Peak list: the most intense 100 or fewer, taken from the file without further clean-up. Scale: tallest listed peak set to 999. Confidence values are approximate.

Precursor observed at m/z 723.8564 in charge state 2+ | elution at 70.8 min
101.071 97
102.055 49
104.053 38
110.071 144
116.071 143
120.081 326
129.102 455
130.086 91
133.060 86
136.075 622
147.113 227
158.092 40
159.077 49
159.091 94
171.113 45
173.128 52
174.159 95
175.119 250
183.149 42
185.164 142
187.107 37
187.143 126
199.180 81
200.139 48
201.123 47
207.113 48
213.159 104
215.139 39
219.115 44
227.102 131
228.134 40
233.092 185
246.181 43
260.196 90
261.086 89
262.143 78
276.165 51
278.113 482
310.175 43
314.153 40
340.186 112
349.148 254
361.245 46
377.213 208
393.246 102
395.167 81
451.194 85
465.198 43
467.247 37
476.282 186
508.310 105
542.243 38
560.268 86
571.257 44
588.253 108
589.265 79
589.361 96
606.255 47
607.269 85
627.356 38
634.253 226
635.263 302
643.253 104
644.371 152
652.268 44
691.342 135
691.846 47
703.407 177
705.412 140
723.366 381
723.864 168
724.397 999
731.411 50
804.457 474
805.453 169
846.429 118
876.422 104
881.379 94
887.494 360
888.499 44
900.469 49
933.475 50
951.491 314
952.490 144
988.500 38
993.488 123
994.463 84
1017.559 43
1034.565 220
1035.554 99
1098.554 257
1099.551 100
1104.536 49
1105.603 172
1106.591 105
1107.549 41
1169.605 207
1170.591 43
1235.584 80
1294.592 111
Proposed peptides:
#1 YNAFM(+15.99)TNLVTTR - 0.99
Modified residues: oxidation on M5 | Chemical formula: C63H99N17O20S | Calculated monoisotopic mass: 1445.6973 Da | Bond coverage: 10 of 11 | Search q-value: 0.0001 | Protein: Outer membrane protein assembly factor BamC (bamC, Q9KQ48) | Protein's organism: Vibrio cholerae | Order taken from the database: Y1-N2
Ions assigned:
136.075	immonium Y
278.113	b2
804.457	y7
887.494	y8-CH4SO
120.081	immonium F
951.491	y8
1098.554	y9
349.148	b3
175.119	y1
1034.565	y9-CH4SO
377.213	y3
1169.605	y10
476.282	y4
703.407	y6
1105.603	y10-CH4SO
805.453	y7 iso1
952.490	y8 iso1
643.253	b5
1099.551	y9 iso1
589.361	y5
261.086	b2-NH3
276.165	y2
933.475	y8-H2O
888.499	y8-CH4SO iso1
1107.549	b10-CH4SO
158.092	y1-NH3
104.053	immonium M
467.247	y8-H2O²⁺

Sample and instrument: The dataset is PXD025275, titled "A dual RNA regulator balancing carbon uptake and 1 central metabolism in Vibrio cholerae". Sample origin: Vibrio cholerae O1 biovar El Tor str. N16961. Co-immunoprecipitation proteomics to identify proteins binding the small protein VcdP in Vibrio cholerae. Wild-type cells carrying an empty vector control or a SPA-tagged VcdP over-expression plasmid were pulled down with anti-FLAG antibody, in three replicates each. Sample conditions: material: cell lysate immunoprecipitate; genotype: wild type with empty vector control; treatment: anti-FLAG pull-down; medium: LB; time: mid-log phase. The digestion used trypsin. Measured on Q Exactive Plus (HCD).